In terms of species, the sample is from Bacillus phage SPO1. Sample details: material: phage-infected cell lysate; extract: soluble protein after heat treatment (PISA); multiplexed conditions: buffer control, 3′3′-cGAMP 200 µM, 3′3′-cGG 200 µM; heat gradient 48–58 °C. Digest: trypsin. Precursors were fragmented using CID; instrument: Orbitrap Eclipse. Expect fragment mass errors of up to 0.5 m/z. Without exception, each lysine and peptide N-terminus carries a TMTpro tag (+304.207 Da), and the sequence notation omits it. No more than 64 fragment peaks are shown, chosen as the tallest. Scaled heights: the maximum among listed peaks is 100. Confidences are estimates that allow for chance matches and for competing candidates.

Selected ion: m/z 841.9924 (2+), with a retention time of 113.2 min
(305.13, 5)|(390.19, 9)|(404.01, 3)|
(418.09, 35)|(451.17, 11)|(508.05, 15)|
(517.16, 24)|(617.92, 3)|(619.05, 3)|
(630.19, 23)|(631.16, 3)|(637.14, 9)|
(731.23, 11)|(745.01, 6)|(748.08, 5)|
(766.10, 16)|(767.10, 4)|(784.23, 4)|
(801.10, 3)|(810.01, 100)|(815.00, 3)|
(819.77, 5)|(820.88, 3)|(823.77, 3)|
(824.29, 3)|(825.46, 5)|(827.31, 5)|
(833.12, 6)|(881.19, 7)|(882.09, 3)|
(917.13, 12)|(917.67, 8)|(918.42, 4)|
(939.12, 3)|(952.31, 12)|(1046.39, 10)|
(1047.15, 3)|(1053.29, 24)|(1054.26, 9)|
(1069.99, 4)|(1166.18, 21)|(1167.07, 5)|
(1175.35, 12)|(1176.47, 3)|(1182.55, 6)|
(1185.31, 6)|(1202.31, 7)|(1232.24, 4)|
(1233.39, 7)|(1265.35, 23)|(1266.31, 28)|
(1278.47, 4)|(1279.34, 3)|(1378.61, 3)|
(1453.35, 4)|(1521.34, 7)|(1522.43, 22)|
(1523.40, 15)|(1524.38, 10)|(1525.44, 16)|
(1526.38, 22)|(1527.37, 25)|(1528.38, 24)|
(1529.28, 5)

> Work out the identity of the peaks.
451.17 = y1, 508.05 = y2, 637.14 = y3, 766.10 = y4, 881.19 = y5, 952.31 = y6, 1053.29 = y7, 1166.18 = y8, 1265.35 = y9, 418.09 = b1, 517.16 = b2, 630.19 = b3, 731.23 = b4, 917.13 = b6, 1046.39 = b7, 1175.35 = b8, 1232.24 = b9, 748.08 = y4-H2O, 784.23 = b5-H2O, 390.19 = a1, 631.16 = b3 isotope, 767.10 = y4 isotope, 882.09 = y5 isotope, 1054.26 = y7 isotope, 1167.07 = y8 isotope, 1176.47 = b8 isotope

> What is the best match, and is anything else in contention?
LVLTADEEGK (firm, 99%)

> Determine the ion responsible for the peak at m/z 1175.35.
The signal at m/z 1175.35 corresponds to b8, namely the first 8 residues (LVLTADEE), charge 1+.